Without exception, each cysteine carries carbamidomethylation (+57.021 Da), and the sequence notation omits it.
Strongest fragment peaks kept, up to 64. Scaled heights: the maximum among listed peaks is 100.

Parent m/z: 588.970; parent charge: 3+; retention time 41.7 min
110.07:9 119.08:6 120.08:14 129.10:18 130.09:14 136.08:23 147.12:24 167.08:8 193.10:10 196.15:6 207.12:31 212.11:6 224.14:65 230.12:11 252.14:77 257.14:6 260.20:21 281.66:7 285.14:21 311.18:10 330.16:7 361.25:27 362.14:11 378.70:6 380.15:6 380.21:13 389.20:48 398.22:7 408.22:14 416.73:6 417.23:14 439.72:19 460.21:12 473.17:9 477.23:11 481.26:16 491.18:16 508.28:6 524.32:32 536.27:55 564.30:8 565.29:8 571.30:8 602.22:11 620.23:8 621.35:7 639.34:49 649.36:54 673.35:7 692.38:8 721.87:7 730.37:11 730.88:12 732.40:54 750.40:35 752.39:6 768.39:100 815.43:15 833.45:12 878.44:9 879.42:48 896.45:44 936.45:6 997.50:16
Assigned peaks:
147.12: y1
260.20: y2
361.25: y3
524.32: y4
639.34: y5
768.39: y6
896.45: y7
997.50: y8
129.10: y1-18
130.09: y1-17
878.44: y7-18
879.42: y7-17
439.72: y7-18(2+)
252.14: b2-18
389.20: b3-18
536.27: b4-18
649.36: b5-18
750.40: b6-18
212.11: internal TQ-18
230.12: internal TQ
257.14: internal HF-28
285.14: internal HF
362.14: internal DYT-18
380.15: internal DYT
398.22: internal LHF
460.21: internal TTQE
110.07: Imm-H
120.08: Imm-F
136.08: Imm-Y
Putative peptide: [Acetyl]-NLHFLTTQEDYTLK
Certainty: 99%
Chemical formula: C80H121N19O26
Calculated mass: 1763.8730 Da
Share of listed intensity explained: 65%
Source protein: Fibrinogen-like protein 1 (FGL1, Q08830)
Residues: 160-173
Measured neutral mass: 1763.888 Da
Order not fixed by the main ion series: N1-T6

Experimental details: Source organism: Homo sapiens. Proteins were subjected to digestion with trypsin. The spectra were recorded with HCD fragmentation.